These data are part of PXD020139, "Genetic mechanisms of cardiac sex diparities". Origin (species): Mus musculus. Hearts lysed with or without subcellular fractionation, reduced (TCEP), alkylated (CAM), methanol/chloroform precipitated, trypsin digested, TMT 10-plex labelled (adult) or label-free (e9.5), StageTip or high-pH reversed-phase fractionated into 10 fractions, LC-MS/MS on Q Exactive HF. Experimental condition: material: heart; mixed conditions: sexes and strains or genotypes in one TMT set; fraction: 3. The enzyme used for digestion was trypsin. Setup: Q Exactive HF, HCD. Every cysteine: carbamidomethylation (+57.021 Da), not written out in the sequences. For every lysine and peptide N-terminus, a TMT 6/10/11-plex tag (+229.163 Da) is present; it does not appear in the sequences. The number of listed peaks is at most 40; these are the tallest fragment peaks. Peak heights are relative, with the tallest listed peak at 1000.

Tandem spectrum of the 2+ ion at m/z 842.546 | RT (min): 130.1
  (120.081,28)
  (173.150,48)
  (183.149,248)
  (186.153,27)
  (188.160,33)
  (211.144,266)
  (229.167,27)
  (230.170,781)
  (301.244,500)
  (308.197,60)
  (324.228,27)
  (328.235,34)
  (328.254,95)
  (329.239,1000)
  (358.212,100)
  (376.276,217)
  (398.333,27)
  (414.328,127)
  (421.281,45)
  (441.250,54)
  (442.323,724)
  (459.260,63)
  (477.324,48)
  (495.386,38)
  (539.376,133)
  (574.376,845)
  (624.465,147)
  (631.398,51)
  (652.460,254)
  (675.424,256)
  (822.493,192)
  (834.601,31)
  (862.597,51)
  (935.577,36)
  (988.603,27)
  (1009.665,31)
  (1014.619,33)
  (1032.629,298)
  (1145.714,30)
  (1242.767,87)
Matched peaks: [(329.239, "b1"), (574.376, "y3"), (230.170, "whole tag"), (442.323, "b2"), (301.244, "a1"), (1032.629, "y7"), (211.144, "int. LP"), (675.424, "y4"), (652.460, "b4"), (183.149, "int. LP-CO"), (376.276, "y1"), (822.493, "y5"), (624.465, "a4"), (539.376, "b3"), (414.328, "a2"), (358.212, "int. PIF"), (1242.767, "y9"), (459.260, "int. PIFT"), (308.197, "int. PLP"), (862.597, "b6"), (477.324, "y2"), (421.281, "int. LPLP"), (935.577, "y6"), (1014.619, "y7-H2O"), (1009.665, "b7"), (834.601, "a6"), (1145.714, "y8"), (120.081, "imm F"), (324.228, "int. LPL")]
Proposed sequence: VLPLPIFTPTK, very high
Modifications: only the fixed ones; Theoretical neutral mass: 1683.0741 Da; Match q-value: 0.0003; Residues the ladder does not order: none